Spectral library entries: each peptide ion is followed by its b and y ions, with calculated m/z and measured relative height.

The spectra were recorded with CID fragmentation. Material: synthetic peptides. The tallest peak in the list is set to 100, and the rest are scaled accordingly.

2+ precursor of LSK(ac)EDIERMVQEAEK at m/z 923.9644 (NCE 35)
peak 276.1554 5 (y(2)+)
peak 347.1925 24 (y(3)+)
peak 371.2289 3 (b(3)+)
peak 417.7049 1 (y(7)++)
peak 429.2162 1 (b(7)++)
peak 476.2351 18 (y(4)+)
peak 500.2715 7 (b(4)+)
peak 507.2667 6 (b(8)++)
peak 572.7870 4 (b(9)++)
peak 604.2937 21 (y(5)+)
peak 615.2985 13 (b(5)+)
peak 616.8188 11 (y(10)++)
peak 622.3212 3 (b(10)++)
peak 674.3323 12 (y(11)++)
peak 686.3505 16 (b(11)++)
peak 703.3621 13 (y(6)+)
peak 728.3825 6 (b(6)+)
peak 738.8536 6 (y(12)++)
peak 750.8718 24 (b(12)++)
peak 786.3903 11 (b(13)++)
peak 823.9064 32 (y(13)++)
peak 834.4026 14 (y(7)+)
peak 850.9116 7 (b(14)++)
peak 857.4251 6 (b(7)+)
peak 867.4224 30 (y(14)++)
peak 990.5037 33 (y(8)+)
peak 1013.5262 21 (b(8)+)
peak 1119.5463 15 (y(9)+)
peak 1144.5667 25 (b(9)+)
peak 1232.6304 43 (y(10)+)
peak 1243.6351 100 (b(10)+)
peak 1347.6573 17 (y(11)+)
peak 1371.6937 57 (b(11)+)
peak 1476.6998 9 (y(12)+)
peak 1500.7363 55 (b(12)+)
peak 1571.7734 41 (b(13)+)
peak 1700.8159 34 (b(14)+)

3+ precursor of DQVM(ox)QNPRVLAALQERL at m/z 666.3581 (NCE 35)
peak 209.1264 1 (y(3)++)
peak 244.0928 10 (b(2)+)
peak 288.2030 1 (y(2)+)
peak 329.6978 1 (y(5)++)
peak 343.1612 6 (b(3)+)
peak 400.7349 1 (y(7)++)
peak 417.2456 4 (y(3)+)
peak 457.2769 1 (y(8)++)
peak 490.1966 4 (b(4)+)
peak 493.2296 2 (b(8)++)
peak 506.8111 2 (y(9)++)
peak 542.7639 8 (b(9)++)
peak 545.3042 15 (y(4)+)
peak 599.3058 12 (b(10)++)
peak 618.2552 5 (b(5)+)
peak 633.3881 43 (y(11)++)
peak 634.8244 14 (b(11)++)
peak 658.3882 13 (y(5)+)
peak 670.3430 2 (b(12)++)
peak 690.4095 10 (y(12)++)
peak 726.8850 10 (b(13)++)
peak 729.4254 12 (y(6)+)
peak 732.2981 5 (b(6)+)
peak 754.4388 29 (y(13)++)
peak 790.9143 2 (b(14)++)
peak 800.4625 15 (y(7)+)
peak 827.9565 80 (y(14)++)
peak 829.3509 11 (b(7)+)
peak 855.4356 3 (b(15)++)
peak 877.4907 100 (y(15)++)
peak 913.5466 4 (y(8)+)
peak 933.4861 3 (b(16)++)
peak 1012.6149 2 (y(9)+)

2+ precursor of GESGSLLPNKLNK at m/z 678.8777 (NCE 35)
peak 261.1557 2 (y(2)+)
peak 274.1034 3 (b(3)+)
peak 331.1248 1 (b(4)+)
peak 357.2189 3 (y(6)++)
peak 374.2398 9 (y(3)+)
peak 413.7609 4 (y(7)++)
peak 418.1569 4 (b(5)+)
peak 470.3029 5 (y(8)++)
peak 492.2614 2 (b(10)++)
peak 502.3347 2 (y(4)+)
peak 513.8190 9 (y(9)++)
peak 531.2409 16 (b(6)+)
peak 542.3297 11 (y(10)++)
peak 548.8035 3 (b(11)++)
peak 585.8457 85 (y(11)++)
peak 605.8250 7 (b(12)++)
peak 616.3777 6 (y(5)+)
peak 644.3250 7 (b(7)+)
peak 650.3670 6 (y(12)++)
peak 713.4304 17 (y(6)+)
peak 741.3777 1 (b(8)+)
peak 826.5145 100 (y(7)+)
peak 855.4207 1 (b(9)+)
peak 939.5986 12 (y(8)+)
peak 983.5156 22 (b(10)+)
peak 1026.6306 6 (y(9)+)
peak 1083.6521 2 (y(10)+)
peak 1096.5997 3 (b(11)+)
peak 1170.6841 4 (y(11)+)

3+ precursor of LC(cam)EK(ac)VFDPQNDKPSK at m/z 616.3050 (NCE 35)
peak 274.1220 7 (b(2)+)
peak 331.1976 4 (y(3)+)
peak 403.1646 2 (b(3)+)
peak 457.2405 100 (y(8)++)
peak 459.2926 6 (y(4)+)
peak 514.7540 5 (y(9)++)
peak 573.2701 7 (b(4)+)
peak 574.3195 3 (y(5)+)
peak 588.2882 10 (y(10)++)
peak 637.2977 7 (b(10)++)
peak 672.3385 10 (b(5)+)
peak 688.3624 4 (y(6)+)
peak 722.8752 9 (y(12)++)
peak 787.3965 37 (y(13)++)
peak 807.3851 2 (b(13)++)
peak 816.4210 1 (y(7)+)
peak 819.4069 4 (b(6)+)
peak 867.4118 20 (y(14)++)
peak 913.4738 11 (y(8)+)
peak 934.4339 23 (b(7)+)
peak 1028.5007 1 (y(9)+)
peak 1175.5691 1 (y(10)+)

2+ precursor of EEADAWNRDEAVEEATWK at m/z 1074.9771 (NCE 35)
peak 333.1921 5 (y(2)+)
peak 434.2398 7 (y(3)+)
peak 445.1565 2 (b(4)+)
peak 505.2769 9 (y(4)+)
peak 544.2256 1 (b(9)++)
peak 608.7469 2 (b(10)++)
peak 634.3195 9 (y(5)+)
peak 644.2654 1 (b(11)++)
peak 667.3228 2 (y(11)++)
peak 693.7997 2 (b(12)++)
peak 724.3442 4 (y(12)++)
peak 763.3621 13 (y(6)+)
peak 816.3159 2 (b(7)+)
peak 817.3839 7 (y(13)++)
peak 822.8423 5 (b(14)++)
peak 852.9025 75 (y(14)++)
peak 858.3608 8 (b(15)++)
peak 862.4305 8 (y(7)+)
peak 908.8846 4 (b(16)++)
peak 910.4159 7 (y(15)++)
peak 933.4677 16 (y(8)+)
peak 945.9345 27 (y(16)++)
peak 972.4170 9 (b(8)+)
peak 1001.9243 14 (b(17)++)
peak 1010.4557 100 (y(17)++)
peak 1062.5103 28 (y(9)+)
peak 1087.4440 12 (b(9)+)
peak 1177.5371 6 (y(10)+)
peak 1216.4866 15 (b(10)+)
peak 1287.5237 9 (b(11)+)
peak 1333.6383 5 (y(11)+)
peak 1386.5920 26 (b(12)+)
peak 1447.6812 4 (y(12)+)
peak 1515.6346 16 (b(13)+)
peak 1644.6772 14 (b(14)+)
peak 1715.7144 19 (b(15)+)
peak 1816.7621 14 (b(16)+)

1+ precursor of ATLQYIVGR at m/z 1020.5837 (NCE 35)
peak 286.1761 1 (b(3)+)
peak 331.2088 24 (y(3)+)
peak 414.2347 28 (b(4)+)
peak 444.2929 28 (y(4)+)
peak 577.2980 100 (b(5)+)
peak 607.3562 61 (y(5)+)
peak 690.3821 61 (b(6)+)
peak 735.4148 34 (y(6)+)
peak 789.4505 42 (b(7)+)
peak 846.4720 14 (b(8)+)
peak 848.4988 45 (y(7)+)
peak 949.5466 14 (y(8)+)

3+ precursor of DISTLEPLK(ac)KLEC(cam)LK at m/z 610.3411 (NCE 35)
peak 229.1183 4 (b(2)+)
peak 316.1503 2 (b(3)+)
peak 395.7282 2 (y(6)++)
peak 530.2820 3 (b(5)+)
peak 584.3346 5 (b(10)++)
peak 585.8494 9 (y(9)++)
peak 640.8766 3 (b(11)++)
peak 650.3707 13 (y(10)++)
peak 659.3246 2 (b(6)+)
peak 705.3979 1 (b(12)++)
peak 706.9127 18 (y(11)++)
peak 756.3774 1 (b(7)+)
peak 757.4365 11 (y(12)++)
peak 800.9526 100 (y(13)++)